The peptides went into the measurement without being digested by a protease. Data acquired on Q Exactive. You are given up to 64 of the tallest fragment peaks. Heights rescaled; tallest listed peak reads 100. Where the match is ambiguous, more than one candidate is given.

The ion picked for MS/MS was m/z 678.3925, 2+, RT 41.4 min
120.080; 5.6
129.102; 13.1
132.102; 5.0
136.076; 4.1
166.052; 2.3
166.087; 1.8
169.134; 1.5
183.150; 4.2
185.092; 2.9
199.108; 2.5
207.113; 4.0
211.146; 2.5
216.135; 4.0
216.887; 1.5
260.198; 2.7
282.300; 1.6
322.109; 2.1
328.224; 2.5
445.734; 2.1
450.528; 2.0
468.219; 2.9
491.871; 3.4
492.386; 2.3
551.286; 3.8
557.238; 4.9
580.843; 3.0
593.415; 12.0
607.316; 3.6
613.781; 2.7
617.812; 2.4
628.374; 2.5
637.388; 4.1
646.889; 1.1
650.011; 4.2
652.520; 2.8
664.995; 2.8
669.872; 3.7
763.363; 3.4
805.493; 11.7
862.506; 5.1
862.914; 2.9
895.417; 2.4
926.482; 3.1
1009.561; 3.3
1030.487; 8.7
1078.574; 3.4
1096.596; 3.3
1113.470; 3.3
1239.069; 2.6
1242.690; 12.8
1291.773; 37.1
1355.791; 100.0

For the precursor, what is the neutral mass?
1354.770 Da, obtained as 2 × (m/z − 1.00728).

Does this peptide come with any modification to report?
Yes, it bears oxidation on M9.

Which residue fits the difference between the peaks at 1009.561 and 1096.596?
Spacing 87.035 -> serine (S), residue mass 87.032.

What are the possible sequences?
IPRLLPDGM[+15.9949]SKL
ID confidence: confident

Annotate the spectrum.
132.102 y1, 260.198 y2, 551.286 y5, 763.363 y7, 1242.690 y11, 211.146 b2, 593.415 b5, 805.493 b7, 862.506 b8, 1009.561 b9, 1096.596 b10, 1078.574 b10-H2O, 183.150 a2, 669.872 parent-NH3 2+

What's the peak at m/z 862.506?
You are looking at b8 at m/z 862.506, which corresponds to the first 8 residues (IPRLLPDG), charge 1+.

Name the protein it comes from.
Protein furry homolog (FRY, Q5TBA9), residues 612 to 623.

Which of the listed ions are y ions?
y1, y2, y5, y7 and y11.

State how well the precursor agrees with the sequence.
m/z calculated: 678.3894. Resulting error: +4.6 ppm.